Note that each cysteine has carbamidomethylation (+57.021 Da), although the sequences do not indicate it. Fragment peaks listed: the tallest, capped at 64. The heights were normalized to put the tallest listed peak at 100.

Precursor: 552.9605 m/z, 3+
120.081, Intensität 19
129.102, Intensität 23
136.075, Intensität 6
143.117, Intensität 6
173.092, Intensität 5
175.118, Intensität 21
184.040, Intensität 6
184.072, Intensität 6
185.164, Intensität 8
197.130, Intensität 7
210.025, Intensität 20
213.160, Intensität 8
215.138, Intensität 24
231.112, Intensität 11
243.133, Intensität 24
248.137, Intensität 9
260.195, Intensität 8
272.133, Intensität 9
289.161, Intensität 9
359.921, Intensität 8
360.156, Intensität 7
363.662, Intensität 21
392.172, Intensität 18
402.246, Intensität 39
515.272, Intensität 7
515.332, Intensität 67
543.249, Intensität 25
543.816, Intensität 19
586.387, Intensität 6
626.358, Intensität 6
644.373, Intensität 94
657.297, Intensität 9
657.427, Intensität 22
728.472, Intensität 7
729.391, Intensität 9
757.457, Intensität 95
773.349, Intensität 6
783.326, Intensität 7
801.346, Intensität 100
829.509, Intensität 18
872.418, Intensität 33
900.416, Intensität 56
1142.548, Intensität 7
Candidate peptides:
* RADAEGGSGVLELLNR [secure]
Modifications: none | Elemental formula: C68H117N23O25 | Mass error: +0.3 ppm | Bond coverage: 9 of 15 | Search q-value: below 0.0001 | From protein: Thiazole synthase (thiG, A0A9R0P6Y8) | Location: 48-63 | Species: Amycolatopsis mediterranei | Measured neutral mass: 1655.860 Da | Residues whose order the peaks leave open: R1-E5, S8-G9
Annotated peaks: 175.118 is y1; 289.161 is y2; 402.246 is y3; 515.332 is y4; 644.373 is y5; 757.457 is y6; 543.249 is b5; 272.133 is b5^2; 657.297 is b7; 801.346 is b9; 900.416 is b10; 1142.548 is b12; 626.358 is y5-18; 363.662 is b8-18^2; 783.326 is b9-18; 392.172 is b9-18^2; 773.349 is a9; 872.418 is a10; 185.164 is VL-28 internal; 213.160 is VL internal; 215.138 is LE-28 internal; 243.133 is LE internal

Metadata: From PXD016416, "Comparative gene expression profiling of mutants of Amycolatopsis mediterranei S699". The specimen is from Amycolatopsis mediterranei S699. Sample details: material: cells. Enzyme used for proteolysis: trypsin. Acquisition was done on Q Exactive.